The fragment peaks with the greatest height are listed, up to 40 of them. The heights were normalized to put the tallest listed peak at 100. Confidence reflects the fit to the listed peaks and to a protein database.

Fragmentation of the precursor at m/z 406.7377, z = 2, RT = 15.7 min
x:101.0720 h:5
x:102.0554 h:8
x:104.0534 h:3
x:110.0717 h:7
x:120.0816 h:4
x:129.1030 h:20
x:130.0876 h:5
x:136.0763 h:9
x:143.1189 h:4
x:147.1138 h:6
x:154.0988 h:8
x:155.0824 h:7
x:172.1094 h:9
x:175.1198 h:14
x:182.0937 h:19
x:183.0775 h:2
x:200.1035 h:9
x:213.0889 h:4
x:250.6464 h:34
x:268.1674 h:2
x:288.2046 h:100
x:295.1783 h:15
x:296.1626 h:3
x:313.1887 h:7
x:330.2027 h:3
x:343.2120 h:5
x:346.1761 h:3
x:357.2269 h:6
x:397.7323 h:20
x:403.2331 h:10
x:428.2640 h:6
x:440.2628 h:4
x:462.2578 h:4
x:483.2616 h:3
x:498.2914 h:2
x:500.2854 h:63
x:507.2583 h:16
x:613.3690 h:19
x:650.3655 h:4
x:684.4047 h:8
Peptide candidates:
#1 QALPDIR | 0.99
PTMs: none; Molecular formula: C35H61N11O11; Bond coverage: 6 of 6; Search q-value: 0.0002; From protein: Ribosomal protein uS12 methylthiotransferase RimO (rimO, A0A8S0X6G2); Organism: Acididesulfobacillus acetoxydans; Residues whose order the peaks leave open: none
Peak identities: 288.2046 y2, 500.2854 y4, 250.6464 y4++, 397.7323 parent-H2O++, 613.3690 y5, 182.0937 b2-H2O, 507.2583 b5-H2O, 295.1783 b3-H2O, 175.1198 y1, 403.2331 y3, 200.1035 b2, 172.1094 a2, 684.4047 y6, 313.1887 b3, 101.0720 a1, 213.0889 int. PD, 483.2616 y4-NH3, 296.1626 b3-NH3, 183.0775 b2-NH3

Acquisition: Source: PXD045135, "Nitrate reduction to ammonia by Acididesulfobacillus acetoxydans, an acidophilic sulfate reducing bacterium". organism=Acididesulfobacillus acetoxydans. Sample details: strain: DSM 29876; material: cells; medium: anoxic basal medium with glycerol and yeast extract; time: mid-exponential phase; treatment: sulfate as electron acceptor (20 mM sulfate). Protein cleavage by trypsin. The fragmentation method was HCD, and the measurements were made on Orbitrap Exploris 480.